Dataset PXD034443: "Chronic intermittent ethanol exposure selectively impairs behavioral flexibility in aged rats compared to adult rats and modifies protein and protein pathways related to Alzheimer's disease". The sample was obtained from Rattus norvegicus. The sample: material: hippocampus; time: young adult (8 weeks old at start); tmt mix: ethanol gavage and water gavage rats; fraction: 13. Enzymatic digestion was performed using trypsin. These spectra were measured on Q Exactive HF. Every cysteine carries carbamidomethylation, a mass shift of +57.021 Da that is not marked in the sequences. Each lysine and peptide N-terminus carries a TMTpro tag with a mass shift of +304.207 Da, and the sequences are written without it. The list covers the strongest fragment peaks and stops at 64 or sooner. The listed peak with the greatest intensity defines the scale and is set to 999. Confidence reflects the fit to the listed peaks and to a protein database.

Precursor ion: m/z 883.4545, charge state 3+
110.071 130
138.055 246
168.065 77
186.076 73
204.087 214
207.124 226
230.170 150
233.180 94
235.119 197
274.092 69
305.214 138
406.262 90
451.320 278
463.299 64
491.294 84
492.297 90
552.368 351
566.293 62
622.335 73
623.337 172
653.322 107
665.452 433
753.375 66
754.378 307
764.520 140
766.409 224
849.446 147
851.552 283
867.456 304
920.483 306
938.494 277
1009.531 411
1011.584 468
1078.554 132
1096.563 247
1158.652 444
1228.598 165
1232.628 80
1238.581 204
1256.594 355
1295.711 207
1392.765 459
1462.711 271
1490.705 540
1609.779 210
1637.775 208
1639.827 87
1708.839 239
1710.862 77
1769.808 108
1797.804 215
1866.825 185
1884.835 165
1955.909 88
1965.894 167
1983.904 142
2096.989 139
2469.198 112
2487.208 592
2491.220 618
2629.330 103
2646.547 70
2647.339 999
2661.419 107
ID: TCSLTAASCPHFCSVLTK
Estimated probability: 99%
Not ruled out: none found
Theoretical neutral mass: 2647.3417 Da
Intensity explained: 67%
Protein: Ribonuclease inhibitor (Rnh1, P29315)
Protein positions: 317-334
Organism: Rattus norvegicus
Residues whose order the peaks leave open: none
Peak identities:
1490.705 → b11+
1011.584 → y6+
1392.765 → y9+
1158.652 → y7+
665.452 → y3+
1009.531 → b7+
1256.594 → b9+
552.368 → y2+
920.483 → b6-H2O+
867.456 → b5+
851.552 → y5+
451.320 → y1+
938.494 → b6+
1462.711 → a11+
1096.563 → b8+
207.124 → internal-PH-CO
766.409 → b4+
1797.804 → b13+
1609.779 → a12+
1637.775 → b12+
1295.711 → y8+
1238.581 → b9-H2O+
235.119 → internal-PH
1866.825 → b14-H2O+
1965.894 → b15-H2O+
1228.598 → a9+
1884.835 → b14+
849.446 → b5-H2O+
1983.904 → b15+
764.520 → y4+
2096.989 → b16+
305.214 → cleaved tag
1078.554 → b8-H2O+
110.071 → Imm-H
1769.808 → a13+
653.322 → b3+
406.262 → b1+
1955.909 → a15+
1639.827 → y11+
1710.862 → y12+
566.293 → b2+